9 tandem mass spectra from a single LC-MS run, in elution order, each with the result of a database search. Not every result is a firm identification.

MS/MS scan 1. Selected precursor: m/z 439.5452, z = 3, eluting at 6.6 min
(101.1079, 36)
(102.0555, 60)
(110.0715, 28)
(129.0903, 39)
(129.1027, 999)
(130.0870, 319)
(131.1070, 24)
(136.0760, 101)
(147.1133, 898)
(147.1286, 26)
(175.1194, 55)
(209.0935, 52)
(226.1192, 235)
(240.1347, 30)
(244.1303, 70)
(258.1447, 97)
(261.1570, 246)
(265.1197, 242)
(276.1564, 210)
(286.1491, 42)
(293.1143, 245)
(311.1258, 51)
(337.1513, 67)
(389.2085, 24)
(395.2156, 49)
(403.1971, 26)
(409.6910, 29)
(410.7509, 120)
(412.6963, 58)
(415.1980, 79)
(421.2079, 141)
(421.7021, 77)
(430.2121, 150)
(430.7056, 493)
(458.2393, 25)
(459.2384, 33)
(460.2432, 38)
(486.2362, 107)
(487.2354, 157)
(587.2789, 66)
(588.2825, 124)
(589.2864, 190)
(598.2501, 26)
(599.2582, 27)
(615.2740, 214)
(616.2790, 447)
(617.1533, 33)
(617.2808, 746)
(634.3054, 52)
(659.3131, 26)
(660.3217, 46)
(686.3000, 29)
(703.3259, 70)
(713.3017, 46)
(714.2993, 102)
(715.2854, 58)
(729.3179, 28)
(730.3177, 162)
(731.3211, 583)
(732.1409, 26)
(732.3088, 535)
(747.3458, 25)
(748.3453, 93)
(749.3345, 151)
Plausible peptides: unidentified

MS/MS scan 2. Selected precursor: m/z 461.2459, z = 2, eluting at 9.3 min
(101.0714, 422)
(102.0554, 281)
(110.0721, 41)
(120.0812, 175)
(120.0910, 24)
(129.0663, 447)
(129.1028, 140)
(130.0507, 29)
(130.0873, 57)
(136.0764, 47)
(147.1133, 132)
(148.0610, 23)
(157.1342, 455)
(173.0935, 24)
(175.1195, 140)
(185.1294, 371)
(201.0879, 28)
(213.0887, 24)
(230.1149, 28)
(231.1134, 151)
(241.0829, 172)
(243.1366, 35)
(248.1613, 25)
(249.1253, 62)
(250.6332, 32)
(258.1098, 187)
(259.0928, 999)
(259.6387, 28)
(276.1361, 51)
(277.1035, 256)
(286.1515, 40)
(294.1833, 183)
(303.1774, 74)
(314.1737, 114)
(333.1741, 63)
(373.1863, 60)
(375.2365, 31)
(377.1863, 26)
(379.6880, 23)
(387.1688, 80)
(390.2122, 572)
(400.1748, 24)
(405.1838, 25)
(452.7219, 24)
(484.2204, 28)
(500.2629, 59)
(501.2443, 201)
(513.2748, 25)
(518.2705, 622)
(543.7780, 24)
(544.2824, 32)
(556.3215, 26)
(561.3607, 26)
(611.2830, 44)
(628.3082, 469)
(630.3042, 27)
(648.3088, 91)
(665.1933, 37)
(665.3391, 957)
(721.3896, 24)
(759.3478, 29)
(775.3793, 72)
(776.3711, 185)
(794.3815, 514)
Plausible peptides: no peptide assigned

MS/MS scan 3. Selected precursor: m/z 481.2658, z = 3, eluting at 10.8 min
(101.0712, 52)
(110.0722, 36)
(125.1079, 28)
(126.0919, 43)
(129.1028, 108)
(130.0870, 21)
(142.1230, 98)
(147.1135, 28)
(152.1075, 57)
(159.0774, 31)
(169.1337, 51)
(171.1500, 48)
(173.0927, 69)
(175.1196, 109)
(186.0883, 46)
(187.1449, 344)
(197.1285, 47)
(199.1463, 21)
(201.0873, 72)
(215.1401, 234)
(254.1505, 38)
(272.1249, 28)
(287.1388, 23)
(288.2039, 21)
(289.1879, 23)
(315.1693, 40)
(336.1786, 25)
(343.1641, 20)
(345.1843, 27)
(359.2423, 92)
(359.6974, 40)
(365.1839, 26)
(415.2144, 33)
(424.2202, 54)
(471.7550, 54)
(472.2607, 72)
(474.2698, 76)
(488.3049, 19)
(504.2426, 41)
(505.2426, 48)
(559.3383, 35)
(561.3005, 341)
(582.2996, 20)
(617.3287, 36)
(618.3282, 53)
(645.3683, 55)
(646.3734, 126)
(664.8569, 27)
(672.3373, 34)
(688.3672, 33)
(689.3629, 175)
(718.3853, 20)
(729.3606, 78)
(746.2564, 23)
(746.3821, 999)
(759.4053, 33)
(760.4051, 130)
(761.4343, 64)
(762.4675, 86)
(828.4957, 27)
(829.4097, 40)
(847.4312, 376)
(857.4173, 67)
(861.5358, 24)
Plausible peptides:
* ILNEILEINENK (prob. 30%)
Matched peaks: 129.10 y1-H2O, 130.09 y1-NH3, 147.11 y1, 504.24 y4, 617.33 y5, 664.86 y11++, 746.38 y6
Probably mixed in: LTGQSDALR/2 at m/z 480.76, with 175.12 y1, 215.14 b2, 288.20 y2, 359.24 y3, 474.27 y4, 561.30 y5, 689.36 y6, 847.43 y8

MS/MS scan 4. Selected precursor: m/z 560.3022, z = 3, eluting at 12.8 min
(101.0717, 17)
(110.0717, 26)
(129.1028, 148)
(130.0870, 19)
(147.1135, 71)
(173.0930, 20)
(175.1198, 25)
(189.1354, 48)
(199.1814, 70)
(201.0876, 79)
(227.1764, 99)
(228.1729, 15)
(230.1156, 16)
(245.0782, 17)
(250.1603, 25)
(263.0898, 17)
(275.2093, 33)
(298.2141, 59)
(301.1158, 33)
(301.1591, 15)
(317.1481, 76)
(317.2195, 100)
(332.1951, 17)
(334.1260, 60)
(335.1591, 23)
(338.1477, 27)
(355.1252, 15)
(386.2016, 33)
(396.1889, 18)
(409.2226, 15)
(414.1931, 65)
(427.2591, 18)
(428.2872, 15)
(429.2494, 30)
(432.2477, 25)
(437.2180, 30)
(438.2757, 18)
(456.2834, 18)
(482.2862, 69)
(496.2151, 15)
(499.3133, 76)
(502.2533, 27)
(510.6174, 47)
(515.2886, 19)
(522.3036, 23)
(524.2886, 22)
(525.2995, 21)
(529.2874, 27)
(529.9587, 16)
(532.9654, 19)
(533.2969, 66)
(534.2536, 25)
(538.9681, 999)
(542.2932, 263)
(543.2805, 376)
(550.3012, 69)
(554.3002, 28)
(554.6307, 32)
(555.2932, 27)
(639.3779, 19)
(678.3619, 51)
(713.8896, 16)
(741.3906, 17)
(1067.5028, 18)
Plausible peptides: none found

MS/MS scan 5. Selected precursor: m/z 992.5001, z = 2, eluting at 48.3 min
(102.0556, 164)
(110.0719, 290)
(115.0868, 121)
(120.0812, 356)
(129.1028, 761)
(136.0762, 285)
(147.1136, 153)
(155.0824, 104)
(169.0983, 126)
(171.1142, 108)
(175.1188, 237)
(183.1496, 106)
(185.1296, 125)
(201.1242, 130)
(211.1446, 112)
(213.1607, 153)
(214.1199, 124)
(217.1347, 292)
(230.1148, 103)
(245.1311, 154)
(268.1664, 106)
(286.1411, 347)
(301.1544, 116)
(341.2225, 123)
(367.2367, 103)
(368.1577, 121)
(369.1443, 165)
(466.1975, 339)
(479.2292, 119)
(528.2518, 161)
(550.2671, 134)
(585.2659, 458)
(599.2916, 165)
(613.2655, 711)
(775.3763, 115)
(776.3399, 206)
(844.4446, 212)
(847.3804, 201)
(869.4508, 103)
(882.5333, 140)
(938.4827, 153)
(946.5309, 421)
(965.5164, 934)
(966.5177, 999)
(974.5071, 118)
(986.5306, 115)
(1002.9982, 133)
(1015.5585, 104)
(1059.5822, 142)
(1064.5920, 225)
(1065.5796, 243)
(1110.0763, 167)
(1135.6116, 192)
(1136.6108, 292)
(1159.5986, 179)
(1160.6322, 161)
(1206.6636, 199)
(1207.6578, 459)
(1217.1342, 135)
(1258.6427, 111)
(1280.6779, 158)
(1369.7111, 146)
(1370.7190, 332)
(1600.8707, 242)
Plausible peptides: none found

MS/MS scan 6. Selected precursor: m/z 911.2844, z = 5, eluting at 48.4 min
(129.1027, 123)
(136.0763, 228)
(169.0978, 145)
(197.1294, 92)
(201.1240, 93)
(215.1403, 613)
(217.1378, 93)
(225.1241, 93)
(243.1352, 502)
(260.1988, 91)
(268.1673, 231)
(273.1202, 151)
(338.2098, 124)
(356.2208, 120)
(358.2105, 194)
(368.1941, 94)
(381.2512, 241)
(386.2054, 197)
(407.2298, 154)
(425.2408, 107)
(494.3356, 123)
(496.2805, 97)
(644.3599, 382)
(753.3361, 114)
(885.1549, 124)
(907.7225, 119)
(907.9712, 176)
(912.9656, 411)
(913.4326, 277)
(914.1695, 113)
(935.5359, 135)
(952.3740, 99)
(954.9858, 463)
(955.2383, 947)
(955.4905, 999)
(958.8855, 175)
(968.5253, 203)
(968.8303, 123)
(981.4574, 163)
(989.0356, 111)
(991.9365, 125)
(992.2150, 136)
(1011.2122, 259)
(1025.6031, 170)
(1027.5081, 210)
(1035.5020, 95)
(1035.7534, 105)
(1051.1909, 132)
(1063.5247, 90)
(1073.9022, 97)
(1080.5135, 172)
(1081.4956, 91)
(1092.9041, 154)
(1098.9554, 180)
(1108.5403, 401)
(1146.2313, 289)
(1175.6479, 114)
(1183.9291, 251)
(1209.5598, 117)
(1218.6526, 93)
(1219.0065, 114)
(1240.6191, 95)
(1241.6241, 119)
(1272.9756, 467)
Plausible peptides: not identified

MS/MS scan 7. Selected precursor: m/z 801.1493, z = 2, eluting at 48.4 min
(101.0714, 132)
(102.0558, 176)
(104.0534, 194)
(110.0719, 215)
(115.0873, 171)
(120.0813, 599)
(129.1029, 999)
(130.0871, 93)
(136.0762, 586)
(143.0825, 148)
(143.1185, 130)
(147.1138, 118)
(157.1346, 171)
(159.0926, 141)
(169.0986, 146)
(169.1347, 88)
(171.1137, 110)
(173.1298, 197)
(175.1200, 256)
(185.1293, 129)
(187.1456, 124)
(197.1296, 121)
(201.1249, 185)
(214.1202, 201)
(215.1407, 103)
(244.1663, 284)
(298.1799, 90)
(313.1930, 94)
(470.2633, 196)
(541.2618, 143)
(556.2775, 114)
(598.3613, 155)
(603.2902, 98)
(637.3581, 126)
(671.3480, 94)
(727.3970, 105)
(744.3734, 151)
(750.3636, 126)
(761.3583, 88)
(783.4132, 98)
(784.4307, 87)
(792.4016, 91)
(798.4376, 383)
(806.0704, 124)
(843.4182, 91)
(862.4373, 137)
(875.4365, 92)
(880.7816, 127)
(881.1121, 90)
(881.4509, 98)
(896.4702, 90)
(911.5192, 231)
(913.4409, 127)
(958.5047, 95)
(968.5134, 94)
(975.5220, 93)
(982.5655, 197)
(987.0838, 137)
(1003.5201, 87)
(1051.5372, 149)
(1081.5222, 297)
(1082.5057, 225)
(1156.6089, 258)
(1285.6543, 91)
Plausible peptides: no peptide assigned

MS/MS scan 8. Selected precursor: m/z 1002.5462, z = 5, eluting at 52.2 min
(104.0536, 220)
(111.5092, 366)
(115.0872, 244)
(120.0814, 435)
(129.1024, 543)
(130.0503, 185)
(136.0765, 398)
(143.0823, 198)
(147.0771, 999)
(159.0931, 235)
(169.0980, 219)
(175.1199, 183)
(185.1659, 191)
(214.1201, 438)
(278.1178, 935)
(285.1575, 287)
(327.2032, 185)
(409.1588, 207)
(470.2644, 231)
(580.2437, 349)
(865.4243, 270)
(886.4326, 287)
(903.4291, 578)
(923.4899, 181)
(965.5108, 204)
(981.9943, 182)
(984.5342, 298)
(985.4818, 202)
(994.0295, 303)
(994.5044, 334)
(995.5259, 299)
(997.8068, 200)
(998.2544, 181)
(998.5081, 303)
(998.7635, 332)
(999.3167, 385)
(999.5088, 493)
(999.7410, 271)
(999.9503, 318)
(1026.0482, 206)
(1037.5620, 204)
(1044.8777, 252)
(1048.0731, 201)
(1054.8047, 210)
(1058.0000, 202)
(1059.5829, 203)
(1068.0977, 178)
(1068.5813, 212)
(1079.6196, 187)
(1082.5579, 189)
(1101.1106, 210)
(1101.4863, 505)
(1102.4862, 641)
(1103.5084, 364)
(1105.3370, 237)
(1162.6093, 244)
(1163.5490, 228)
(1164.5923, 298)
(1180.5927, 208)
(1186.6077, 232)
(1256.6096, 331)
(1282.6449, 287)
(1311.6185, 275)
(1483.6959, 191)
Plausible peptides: no confident match

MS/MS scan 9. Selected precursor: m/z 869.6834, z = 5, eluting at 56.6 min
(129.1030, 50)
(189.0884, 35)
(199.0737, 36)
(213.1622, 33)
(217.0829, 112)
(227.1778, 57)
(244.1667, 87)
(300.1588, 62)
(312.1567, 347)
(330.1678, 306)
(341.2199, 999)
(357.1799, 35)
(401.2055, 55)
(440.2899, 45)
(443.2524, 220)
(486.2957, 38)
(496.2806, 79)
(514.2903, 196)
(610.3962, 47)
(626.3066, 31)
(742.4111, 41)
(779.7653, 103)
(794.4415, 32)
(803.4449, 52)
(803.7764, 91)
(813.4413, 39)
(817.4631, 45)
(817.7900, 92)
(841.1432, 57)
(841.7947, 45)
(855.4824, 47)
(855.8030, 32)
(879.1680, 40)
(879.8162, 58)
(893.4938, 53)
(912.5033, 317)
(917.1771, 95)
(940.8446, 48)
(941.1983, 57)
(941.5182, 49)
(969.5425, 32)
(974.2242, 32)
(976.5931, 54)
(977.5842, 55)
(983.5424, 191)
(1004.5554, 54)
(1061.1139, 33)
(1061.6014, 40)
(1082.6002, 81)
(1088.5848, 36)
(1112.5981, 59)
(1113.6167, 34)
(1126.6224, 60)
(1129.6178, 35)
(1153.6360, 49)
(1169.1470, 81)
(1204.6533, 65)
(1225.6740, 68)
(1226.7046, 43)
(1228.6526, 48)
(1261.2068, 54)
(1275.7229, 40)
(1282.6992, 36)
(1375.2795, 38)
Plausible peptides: not identified

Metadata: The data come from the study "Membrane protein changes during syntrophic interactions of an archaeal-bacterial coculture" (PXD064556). The study covers Nitratidesulfovibrio vulgaris str. Hildenborough and Methanococcus maripaludis S2. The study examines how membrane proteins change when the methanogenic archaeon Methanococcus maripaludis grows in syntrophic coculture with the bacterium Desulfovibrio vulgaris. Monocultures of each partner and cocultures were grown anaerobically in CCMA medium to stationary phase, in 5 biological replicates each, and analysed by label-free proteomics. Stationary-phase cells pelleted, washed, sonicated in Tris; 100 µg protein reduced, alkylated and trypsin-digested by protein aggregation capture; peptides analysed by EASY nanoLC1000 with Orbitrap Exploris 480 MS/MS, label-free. Digestion enzyme: trypsin. Instrument: Orbitrap Exploris 480, HCD.